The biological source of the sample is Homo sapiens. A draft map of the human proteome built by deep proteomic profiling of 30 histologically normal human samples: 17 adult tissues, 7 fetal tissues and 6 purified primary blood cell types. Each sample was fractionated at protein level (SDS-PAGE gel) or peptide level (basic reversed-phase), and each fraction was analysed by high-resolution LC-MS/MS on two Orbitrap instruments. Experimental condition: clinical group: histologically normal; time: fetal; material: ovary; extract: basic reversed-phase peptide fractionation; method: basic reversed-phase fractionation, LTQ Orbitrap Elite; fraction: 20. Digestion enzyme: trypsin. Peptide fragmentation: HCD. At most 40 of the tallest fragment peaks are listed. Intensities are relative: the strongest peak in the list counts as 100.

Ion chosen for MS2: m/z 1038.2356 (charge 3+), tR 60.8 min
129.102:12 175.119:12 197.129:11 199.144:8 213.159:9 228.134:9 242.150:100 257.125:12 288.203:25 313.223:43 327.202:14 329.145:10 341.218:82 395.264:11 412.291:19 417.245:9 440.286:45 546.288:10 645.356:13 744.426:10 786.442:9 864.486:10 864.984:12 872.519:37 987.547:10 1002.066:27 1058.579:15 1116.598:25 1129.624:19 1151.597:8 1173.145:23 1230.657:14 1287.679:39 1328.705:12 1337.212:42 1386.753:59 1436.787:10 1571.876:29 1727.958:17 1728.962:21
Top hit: GALVVVNDLGGDFKGVGKGSLAADKVVEEIR - confident
Mods: none | Elemental formula: C137H230N38O44 | Monoisotopic mass: 3111.6928 Da | Error: -2.5 ppm | Matched intensity: 91% | Source protein: Peroxisomal multifunctional enzyme type 2 (HSD17B4, P51659) | Protein's organism: Homo sapiens | Measured neutral mass: 3111.685 Da | Order not fixed by the main ion series: G1-L3, G10-D12, F13-K14, G15-V16, G17-K18, G19-L21
Matched peaks: 175.119 y1; 199.144 int. VV; 213.159 int. LV; 228.134 int. LGG; 242.150 b3; 288.203 y2; 313.223 a4; 329.145 int. VND; 341.218 b4; 412.291 a5; 417.245 y3; 440.286 b5; 546.288 y4; 645.356 y5; 744.426 y6; 786.442 y15++; 864.486 y17++; 864.984 y17++ isotope; 872.519 y7; 987.547 y8; 1002.066 y19++; 1058.579 y9; 1116.598 y22++; 1129.624 y10; 1173.145 y23++; 1230.657 y24++; 1287.679 y25++; 1328.705 y26-NH3++; 1337.212 y26++; 1386.753 y13; 1571.876 y15; 1727.958 y17; 1728.962 y17 isotope